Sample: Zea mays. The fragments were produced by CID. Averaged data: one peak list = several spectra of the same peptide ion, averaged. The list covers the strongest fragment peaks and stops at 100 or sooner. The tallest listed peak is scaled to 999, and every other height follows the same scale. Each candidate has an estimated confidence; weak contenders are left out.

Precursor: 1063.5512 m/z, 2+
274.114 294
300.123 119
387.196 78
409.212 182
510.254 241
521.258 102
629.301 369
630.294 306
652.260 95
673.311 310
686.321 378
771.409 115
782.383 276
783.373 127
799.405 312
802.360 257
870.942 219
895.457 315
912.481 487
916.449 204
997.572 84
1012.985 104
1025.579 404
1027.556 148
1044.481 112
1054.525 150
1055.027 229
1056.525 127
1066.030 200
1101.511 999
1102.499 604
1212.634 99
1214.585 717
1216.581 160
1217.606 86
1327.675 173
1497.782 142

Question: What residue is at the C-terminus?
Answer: Arginine, i.e. R.

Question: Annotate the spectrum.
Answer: y3 = 409.212 | y4 = 510.254 | y5 = 673.311 | y6 = 802.360 | y8 = 1044.481 | y9 = 1101.511 | y10 = 1214.585 | y11 = 1327.675 | y13 = 1497.782 | b2 = 274.114 | b3 = 387.196 | b5 = 629.301 | b6 = 686.321 | b7 = 799.405 | b8 = 912.481 | b9 = 1025.579 | b7-NH3 = 782.383 | b8-NH3 = 895.457 | a7 = 771.409 | a9 = 997.572 | p-H2O 2+ = 1054.525 | p-NH3 2+ = 1055.027 | internal NQG = 300.123 | b5 13C = 630.294 | y9 13C = 1102.499

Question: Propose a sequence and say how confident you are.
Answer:
* C[Carbamidomethyl]LINQGLILGEIEYTAYR (almost certain, 99%)

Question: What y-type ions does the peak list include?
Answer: y3, y4, y5, y6, y8, y9, y10, y11 and y13.

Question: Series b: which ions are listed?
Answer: b2, b3, b5, b6, b7, b8 and b9.

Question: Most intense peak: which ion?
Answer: Ion: y9. m/z: 1101.511. Corresponds to the last 9 residues (GEIEYTAYR), charge 1+.